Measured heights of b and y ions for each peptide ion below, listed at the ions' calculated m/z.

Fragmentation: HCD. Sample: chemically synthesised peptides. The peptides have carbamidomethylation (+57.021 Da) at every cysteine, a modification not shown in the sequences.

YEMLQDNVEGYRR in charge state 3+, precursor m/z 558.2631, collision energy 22
175.12 = 2 <y1> | 276.16 = 2 <y4(2+)> | 293.11 = 304 <b2> | 340.68 = 2 <y5(2+)> | 424.15 = 60 <b3> | 447.23 = 24 <y7(2+)> | 504.75 = 46 <y8(2+)> | 537.24 = 16 <b4>
551.30 = 2 <y4> | 568.78 = 188 <y9(2+)> | 625.32 = 254 <y10(2+)> | 665.30 = 2 <b5> | 690.84 = 1000 <y11(2+)> | 755.36 = 165 <y12(2+)>

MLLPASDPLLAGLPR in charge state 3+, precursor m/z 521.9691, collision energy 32
175.12 = 98 <y1> | 245.13 = 629 <b2> | 272.17 = 116 <y2> | 358.22 = 123 <b3> | 385.26 = 56 <y3> | 418.77 = 44 <y8(2+)> | 442.28 = 670 <y4> | 455.27 = 39 <b4>
513.31 = 1000 <y5> | 603.85 = 91 <y12(2+)> | 626.40 = 740 <y6> | 728.36 = 45 <b7> | 739.48 = 69 <y7> | 825.42 = 59 <b8> | 836.54 = 353 <y8> | 938.50 = 88 <b9>
1038.59 = 35 <y10>

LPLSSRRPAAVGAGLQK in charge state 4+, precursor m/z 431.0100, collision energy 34
147.11 = 523 <y1> | 211.14 = 120 <b2> | 275.17 = 106 <y2> | 388.26 = 27 <y3> | 445.28 = 170 <y4> | 466.60 = 51 <y14(3+)> | 498.29 = 51 <b5> | 504.30 = 332 <y15(3+)>
516.31 = 49 <y5> | 525.31 = 145 <b10(2+)> | 536.65 = 885 <y16(3+)> | 573.34 = 125 <y6> | 603.36 = 171 <b12(2+)> | 654.39 = 350 <b6> | 667.39 = 1000 <b14(2+)> | 672.40 = 33 <y7>
699.40 = 40 <y14(2+)> | 723.93 = 30 <b15(2+)>

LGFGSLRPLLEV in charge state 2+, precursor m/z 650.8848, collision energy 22
118.09 = 48 <y1> | 171.11 = 45 <b2> | 247.13 = 217 <y2> | 318.18 = 80 <b3> | 360.21 = 74 <y3> | 375.20 = 50 <b4> | 414.74 = 2 <b8(2+)> | 462.23 = 35 <b5>
471.28 = 28 <b9(2+)> | 473.30 = 3 <y4> | 492.30 = 3 <y9(2+)> | 527.82 = 143 <b10(2+)> | 565.83 = 203 <y10(2+)> | 570.35 = 227 <y5> | 575.32 = 37 <b6> | 592.35 = 1000 <b11(2+)>
594.34 = 40 <y11(2+)> | 726.45 = 77 <y6> | 731.42 = 199 <b7> | 828.47 = 4 <b8> | 839.53 = 50 <y7> | 926.57 = 46 <y8> | 941.56 = 66 <b9> | 983.59 = 105 <y9>
1054.64 = 212 <b10> | 1130.66 = 23 <y10> | 1183.68 = 41 <b11> | 1187.68 = 33 <y11>

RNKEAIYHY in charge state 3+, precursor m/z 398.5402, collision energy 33
182.08 = 226 <y1> | 200.13 = 14 <b3(2+)> | 264.65 = 317 <b4(2+)> | 271.15 = 439 <b2> | 298.15 = 12 <y4(2+)> | 300.17 = 106 <b5(2+)> | 319.14 = 1000 <y2> | 356.71 = 42 <b6(2+)>
399.25 = 551 <b3> | 438.24 = 13 <b7(2+)> | 482.20 = 383 <y3> | 506.77 = 70 <b8(2+)> | 528.29 = 188 <b4> | 595.29 = 116 <y4> | 599.33 = 173 <b5> | 666.32 = 152 <y5>
712.41 = 98 <b6> | 795.37 = 12 <y6> | 875.47 = 78 <b7>

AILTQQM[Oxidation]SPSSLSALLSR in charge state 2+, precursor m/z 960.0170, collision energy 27
175.12 = 120 <y1> | 185.13 = 290 <b2> | 262.15 = 465 <y2> | 298.21 = 248 <b3> | 375.24 = 425 <y3> | 399.26 = 203 <b4> | 488.32 = 227 <y4> | 515.80 = 20 <y10(2+)>
527.32 = 109 <b5> | 559.36 = 174 <y5> | 646.39 = 416 <y6> | 655.38 = 140 <b6> | 696.86 = 126 <y13(2+)> | 759.47 = 112 <y7> | 760.89 = 112 <y14(2+)> | 802.41 = 201 <b7>
811.41 = 301 <y15(2+)> | 846.50 = 114 <y8> | 867.96 = 216 <y16(2+)> | 889.44 = 141 <b8> | 924.50 = 14 <y17(2+)> | 933.54 = 70 <y9> | 1030.59 = 1000 <y10> | 1073.53 = 19 <b10>
1117.62 = 706 <y11> | 1160.56 = 16 <b11> | 1264.66 = 426 <y12> | 1273.65 = 32 <b12> | 1360.68 = 29 <b13> | 1392.72 = 359 <y13> | 1431.71 = 19 <b14> | 1520.77 = 127 <y14>
1544.80 = 31 <b15> | 1621.82 = 91 <y15> | 1657.88 = 21 <b16> | 1734.91 = 9 <y16> | 1744.91 = 7 <b17>

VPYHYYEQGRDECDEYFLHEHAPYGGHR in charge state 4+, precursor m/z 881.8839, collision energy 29
175.12 = 165 <y1> | 197.13 = 211 <b2> | 447.72 = 232 <y8(2+)> | 497.25 = 117 <b4> | 512.24 = 86 <y9(2+)> | 580.77 = 182 <y10(2+)> | 637.31 = 73 <y11(2+)> | 686.34 = 1000 <y6>
757.37 = 397 <y7> | 834.69 = 150 <b19(3+)> | 858.37 = 188 <y21(3+)> | 894.43 = 458 <y8> | 923.39 = 111 <b21(3+)> | 947.07 = 237 <b22(3+)> | 955.74 = 314 <y23(3+)> | 994.43 = 105 <y16(2+)>
1010.09 = 553 <y24(3+)> | 1023.48 = 186 <y9> | 1052.92 = 120 <b16(2+)> | 1055.78 = 150 <y25(3+)> | 1110.14 = 320 <y26(3+)> | 1126.45 = 131 <b17(2+)> | 1160.53 = 159 <y10> | 1183.00 = 129 <b18(2+)>

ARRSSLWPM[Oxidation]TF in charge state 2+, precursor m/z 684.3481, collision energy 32
166.09 = 561 <y1> | 228.15 = 100 <b2> | 267.13 = 668 <y2> | 384.25 = 127 <b3> | 429.24 = 630 <b7(2+)> | 477.77 = 509 <b8(2+)> | 511.22 = 1000 <y4> | 551.28 = 280 <b9(2+)>
601.81 = 318 <b10(2+)> | 697.30 = 151 <y5> | 857.47 = 622 <b7>

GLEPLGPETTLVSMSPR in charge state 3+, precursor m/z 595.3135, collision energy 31
171.11 = 584 <b2> | 175.12 = 207 <y1> | 300.16 = 117 <b3> | 359.20 = 68 <y3> | 397.21 = 47 <b4> | 490.24 = 134 <y4> | 567.31 = 42 <b6> | 577.28 = 1000 <y5>
609.31 = 99 <y11(2+)> | 637.82 = 54 <y12(2+)> | 676.34 = 616 <y6> | 694.37 = 45 <y13(2+)> | 742.89 = 497 <y14(2+)> | 789.43 = 248 <y7> | 890.48 = 156 <y8> | 991.52 = 97 <y9>
995.50 = 52 <b10> | 1217.62 = 89 <y11> | 1274.64 = 202 <y12>

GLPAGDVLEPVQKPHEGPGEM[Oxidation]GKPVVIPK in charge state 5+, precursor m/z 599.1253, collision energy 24
147.11 = 10 <y1> | 171.11 = 148 <b2> | 244.17 = 131 <y2> | 268.17 = 11 <b3> | 326.72 = 14 <y6(2+)> | 339.20 = 9 <b4> | 357.25 = 10 <y3> | 423.24 = 5 <y12(3+)>
492.80 = 12 <y9(2+)> | 563.30 = 15 <y16(3+)> | 606.00 = 16 <y17(3+)> | 610.32 = 18 <b7> | 634.36 = 13 <y12(2+)> | 648.68 = 56 <y18(3+)> | 652.44 = 52 <y6> | 662.87 = 25 <y13(2+)>
681.71 = 37 <y19(3+)> | 714.06 = 1000 <y20(3+)> | 723.40 = 7 <b8> | 727.39 = 15 <y14(2+)> | 757.07 = 110 <y21(3+)> | 794.77 = 60 <y22(3+)> | 795.92 = 8 <y15(2+)> | 827.79 = 24 <y23(3+)>
837.56 = 5 <y8> | 844.45 = 57 <y16(2+)> | 885.14 = 40 <y25(3+)> | 908.49 = 10 <y17(2+)> | 908.82 = 17 <y26(3+)> | 949.50 = 47 <b10> | 972.52 = 11 <y18(2+)> | 1004.51 = 4 <b20(2+)>
1070.58 = 16 <y20(2+)>

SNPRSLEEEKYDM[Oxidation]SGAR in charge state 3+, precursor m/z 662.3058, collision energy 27
175.12 = 134 <y1> | 202.08 = 257 <b2> | 303.18 = 87 <y3> | 390.21 = 135 <y4> | 408.17 = 138 <y7(2+)> | 455.24 = 26 <b4> | 457.22 = 33 <b8(2+)> | 472.22 = 316 <y8(2+)>
521.74 = 36 <b9(2+)> | 536.74 = 454 <y9(2+)> | 537.24 = 539 <y5> | 585.79 = 120 <b10(2+)> | 601.26 = 192 <y10(2+)> | 652.27 = 576 <y6> | 655.35 = 102 <b6> | 665.78 = 42 <y11(2+)>
667.32 = 448 <b11(2+)> | 724.84 = 411 <b12(2+)> | 784.39 = 444 <b7> | 815.34 = 1000 <y7> | 892.42 = 233 <y15(2+)> | 913.44 = 630 <b8> | 943.43 = 117 <y8> | 1042.48 = 807 <b9>
1170.57 = 189 <b10>

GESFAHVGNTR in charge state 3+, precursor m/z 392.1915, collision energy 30
175.12 = 144 <y1> | 187.07 = 311 <b2> | 274.10 = 12 <b3> | 276.17 = 34 <y2> | 342.18 = 801 <y6(2+)> | 377.70 = 426 <y7(2+)> | 390.21 = 57 <y3> | 447.23 = 1000 <y4>
451.24 = 179 <y8(2+)> | 494.75 = 393 <y9(2+)> | 546.30 = 992 <y5> | 683.36 = 413 <y6> | 754.40 = 337 <y7>

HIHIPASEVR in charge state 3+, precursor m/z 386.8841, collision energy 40
175.12 = 1000 <y1> | 194.61 = 104 <b3(2+)> | 251.15 = 624 <b2> | 274.19 = 670 <y2> | 329.68 = 88 <y6(2+)> | 386.22 = 155 <y7(2+)> | 388.21 = 303 <b3> | 403.23 = 79 <y3>
490.26 = 541 <y4> | 501.29 = 72 <b4> | 561.30 = 802 <y5> | 658.35 = 513 <y6>